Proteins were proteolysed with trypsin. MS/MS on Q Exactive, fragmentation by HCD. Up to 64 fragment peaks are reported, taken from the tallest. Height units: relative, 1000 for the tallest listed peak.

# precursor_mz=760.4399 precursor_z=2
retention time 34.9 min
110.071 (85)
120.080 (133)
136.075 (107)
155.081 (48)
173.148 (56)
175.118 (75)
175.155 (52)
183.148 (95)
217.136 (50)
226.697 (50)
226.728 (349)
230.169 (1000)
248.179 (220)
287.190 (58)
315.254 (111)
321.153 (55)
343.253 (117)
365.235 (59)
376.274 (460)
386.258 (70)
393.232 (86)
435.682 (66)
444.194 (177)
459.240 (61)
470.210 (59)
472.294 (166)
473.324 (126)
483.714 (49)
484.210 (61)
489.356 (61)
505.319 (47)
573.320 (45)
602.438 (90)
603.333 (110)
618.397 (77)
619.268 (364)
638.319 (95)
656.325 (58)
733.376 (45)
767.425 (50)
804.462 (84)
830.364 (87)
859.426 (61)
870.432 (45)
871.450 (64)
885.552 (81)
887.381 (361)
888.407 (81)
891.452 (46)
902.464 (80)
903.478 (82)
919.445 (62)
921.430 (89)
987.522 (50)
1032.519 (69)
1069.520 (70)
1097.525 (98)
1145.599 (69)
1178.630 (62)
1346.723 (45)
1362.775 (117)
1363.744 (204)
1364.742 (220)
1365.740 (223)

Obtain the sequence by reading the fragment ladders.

Precursor m/z = 760.4399, charge = 2+, neutral mass = 1518.865 Da.

y-ion ladder, read starting at the C-terminus, from H2O plus a proton (19.018):
y1 376.274: +357.256 = K(+229.16)
y2 505.319: +129.045 = E
y3 618.397: +113.078 = L/I
y ion 804.462: +186.065 = a gap that could be W, or A + D, or E + G
MH+ minus the last y ion: 715.41 = residues not identified by this step

From a start of one proton (1.007), the b ions read from the N-terminal end:
b1 343.253: +342.246 = L/I with the terminal +229.16
b2 472.294: +129.041 = E
b3 603.333: +131.039 = M

Across the two ladders, b 603.333 to the complement of y 804.462: 113.08 = L/I

What the steps support is (tmt)-LEML<gap 186.065>LEK(tmt); they leave the rest open. Mass does not tell L from I, so L stands for either.

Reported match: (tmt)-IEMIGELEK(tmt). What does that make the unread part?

Gap 186.065 -> GE (186.064)
Its calculated mass is 1518.873 Da, and the precursor gives 1518.865.

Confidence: 0.99
What each peak is:
tag ion: 230.169
a1: 315.254
b1: 343.253
y1: 376.274
b2: 472.294
y2: 505.319
b3: 603.333
y3: 618.397
y5: 804.462